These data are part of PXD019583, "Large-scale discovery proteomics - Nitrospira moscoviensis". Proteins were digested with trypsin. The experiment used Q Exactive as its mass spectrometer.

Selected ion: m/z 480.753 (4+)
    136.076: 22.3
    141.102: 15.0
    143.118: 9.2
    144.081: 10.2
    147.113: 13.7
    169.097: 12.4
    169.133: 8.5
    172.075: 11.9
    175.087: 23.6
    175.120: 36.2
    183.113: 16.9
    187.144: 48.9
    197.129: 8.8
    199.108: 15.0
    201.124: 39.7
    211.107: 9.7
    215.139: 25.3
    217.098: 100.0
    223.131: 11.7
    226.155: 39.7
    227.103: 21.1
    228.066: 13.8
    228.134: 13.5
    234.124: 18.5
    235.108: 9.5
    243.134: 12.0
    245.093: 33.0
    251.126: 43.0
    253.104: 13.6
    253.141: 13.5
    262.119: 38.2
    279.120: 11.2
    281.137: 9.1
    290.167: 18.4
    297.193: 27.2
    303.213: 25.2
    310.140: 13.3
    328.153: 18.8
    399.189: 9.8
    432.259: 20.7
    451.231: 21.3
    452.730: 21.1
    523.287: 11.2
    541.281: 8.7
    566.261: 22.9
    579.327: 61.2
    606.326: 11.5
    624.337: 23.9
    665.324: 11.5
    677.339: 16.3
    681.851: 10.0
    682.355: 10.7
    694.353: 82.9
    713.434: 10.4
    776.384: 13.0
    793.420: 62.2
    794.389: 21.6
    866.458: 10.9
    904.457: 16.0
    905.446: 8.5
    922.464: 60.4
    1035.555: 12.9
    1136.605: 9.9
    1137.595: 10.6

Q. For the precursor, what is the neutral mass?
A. Subtract 1.00728 from the m/z and multiply the result by 4: 1918.983 Da.

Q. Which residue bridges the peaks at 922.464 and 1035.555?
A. A residue mass of 113.084, that of leucine or isoleucine (L/I), matches the observed gap of 113.091.

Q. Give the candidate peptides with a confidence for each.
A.
* FNPKAPETIEVDFERK (99%)

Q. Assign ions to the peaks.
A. [(694.353, "y5+"), (793.420, "y6+"), (579.327, "y4+"), (922.464, "y7+"), (262.119, "b2+"), (245.093, "b2-NH3+"), (297.193, "internal PKA"), (303.213, "y2+"), (624.337, "internal PKAPET"), (452.730, "y7-H2O++"), (432.259, "y3+"), (328.153, "internal PET"), (234.124, "a2+"), (290.167, "y4++"), (904.457, "y7-H2O+"), (147.113, "y1+"), (310.140, "internal PET-H2O"), (1035.555, "y8+"), (523.287, "internal PKAPE"), (682.355, "y11++ isotope"), (681.851, "y11++"), (1136.605, "y9+"), (399.189, "internal APET"), (541.281, "b5-NH3+"), (905.446, "y7-NH3+")]

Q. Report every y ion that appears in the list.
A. y1, y2, y3, y4, y5, y6, y7, y8, y9 and y11.

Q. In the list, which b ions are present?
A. b2.

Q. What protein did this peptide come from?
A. Plastocyanin-like domain-containing protein (NITMOv2_3660, A0A0K2GHG0), residues 1242 to 1257.